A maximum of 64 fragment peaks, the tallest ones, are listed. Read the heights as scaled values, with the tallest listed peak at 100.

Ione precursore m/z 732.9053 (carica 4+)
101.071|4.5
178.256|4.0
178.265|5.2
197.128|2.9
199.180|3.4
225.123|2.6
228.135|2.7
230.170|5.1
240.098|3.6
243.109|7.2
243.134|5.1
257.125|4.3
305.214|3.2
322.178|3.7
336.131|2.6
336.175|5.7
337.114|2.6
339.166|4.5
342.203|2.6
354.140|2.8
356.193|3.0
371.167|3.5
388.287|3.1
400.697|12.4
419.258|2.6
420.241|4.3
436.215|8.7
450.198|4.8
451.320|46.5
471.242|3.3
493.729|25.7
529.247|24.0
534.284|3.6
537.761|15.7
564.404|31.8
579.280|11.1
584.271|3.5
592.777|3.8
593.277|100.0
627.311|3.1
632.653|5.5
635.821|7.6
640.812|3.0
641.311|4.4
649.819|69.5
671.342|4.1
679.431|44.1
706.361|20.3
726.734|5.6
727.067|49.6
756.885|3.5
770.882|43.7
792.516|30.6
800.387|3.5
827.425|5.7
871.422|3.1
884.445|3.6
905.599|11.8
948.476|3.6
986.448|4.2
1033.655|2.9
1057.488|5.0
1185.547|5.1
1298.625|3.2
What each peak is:
451.320	y1
564.404	y2
679.431	y3
792.516	y4
905.599	y5
1033.655	y6
420.241	b1
534.284	b3
671.342	b4
336.175	b4++
800.387	b5
400.697	b5++
871.422	b6
436.215	b6++
986.448	b7
493.729	b7++
1057.488	b8
529.247	b8++
1185.547	b9
593.277	b9++
1298.625	b10
649.819	b10++
706.361	b11++
770.882	b12++
827.425	b13++
884.445	b14++
948.476	b15++
584.271	b9-H2O++
640.812	b10-H2O++
641.311	b10-NH3++
225.123	int LE-H2O
228.135	int LN
243.109	int NQ
243.134	int LE
257.125	int QQ
342.203	int LLD
356.193	int LNQ
371.167	int NQQ
101.071	imm(Q)
305.214	cleaved tag
Ranked matches:
  [TMTpro]-N[Deamidated]GGHEADAQILELNQQLLDLK[TMTpro] [98%]
Elemental formula: C115[13C]14H212N30[15N]4O42; Intensity explained: 78%; Source protein: Microtubule-associated protein RP/EB family member 3 (Mapre3, Q6PER3); Position in protein: 193-213; Organism: Mus musculus

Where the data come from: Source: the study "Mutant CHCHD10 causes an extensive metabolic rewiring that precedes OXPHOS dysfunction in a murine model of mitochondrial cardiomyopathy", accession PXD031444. The origin of the sample is Mus musculus. Conditions of this sample: material: heart. Proteolysis was carried out with trypsin. For these measurements the instrument was Orbitrap Fusion Lumos and fragmentation was done by HCD.